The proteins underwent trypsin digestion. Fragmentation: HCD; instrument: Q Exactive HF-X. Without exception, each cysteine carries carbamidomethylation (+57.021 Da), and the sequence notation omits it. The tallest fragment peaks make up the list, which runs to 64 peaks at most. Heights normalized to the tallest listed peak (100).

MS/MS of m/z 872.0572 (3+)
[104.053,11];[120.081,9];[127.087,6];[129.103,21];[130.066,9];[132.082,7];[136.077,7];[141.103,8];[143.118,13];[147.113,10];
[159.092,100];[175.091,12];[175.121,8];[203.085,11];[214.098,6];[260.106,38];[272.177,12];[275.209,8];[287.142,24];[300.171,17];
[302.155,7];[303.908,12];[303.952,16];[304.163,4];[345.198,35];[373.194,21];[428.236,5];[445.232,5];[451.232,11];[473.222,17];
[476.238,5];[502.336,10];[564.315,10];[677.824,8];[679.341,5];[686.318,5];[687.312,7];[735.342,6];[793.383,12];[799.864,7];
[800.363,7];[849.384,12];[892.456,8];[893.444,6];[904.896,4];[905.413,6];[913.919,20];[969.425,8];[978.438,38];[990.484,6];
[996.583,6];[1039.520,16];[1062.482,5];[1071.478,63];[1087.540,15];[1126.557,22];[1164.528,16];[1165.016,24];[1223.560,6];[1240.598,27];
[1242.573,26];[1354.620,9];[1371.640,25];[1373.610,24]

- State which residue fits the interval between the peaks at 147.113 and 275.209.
  The gap comes to 128.096. The residue that fits is lysine (K), residue mass 128.095.

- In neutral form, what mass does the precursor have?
  From (m/z − 1.00728) × 3 we get 2613.150 Da.

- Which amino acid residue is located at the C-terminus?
  Lysine, symbol K.

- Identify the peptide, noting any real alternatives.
  [Acetyl]-MLWWEEVEDCYEREDVQKK (high, 99%)

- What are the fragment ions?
  immonium M (104.053) | y1-H2O (129.103) | immonium Y (136.077) | y1 (147.113) | immonium W (159.092) | internal LW-CO (272.177) | y2 (275.209) | b2 (287.142) | internal LW (300.171) | a3 (445.232) | b3 (473.222) | y4 (502.336) | y10++ (677.824) | y11++ (735.342) | y12++ (799.864) | y12++ isotope (800.363) | y13++ (849.384) | y14-H2O++ (904.896) | y14-NH3++ (905.413) | y14++ (913.919) | y15-H2O++ (969.425) | y15++ (978.438) | y16-H2O++ (1062.482) | y16++ (1071.478) | y17++ (1164.528) | y10 (1354.620)

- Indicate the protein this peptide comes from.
  Dystrophin (Dmd, P11531), residues 1 to 19.

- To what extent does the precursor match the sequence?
  The calculated m/z comes out at 872.0578, for an error of -0.7 ppm.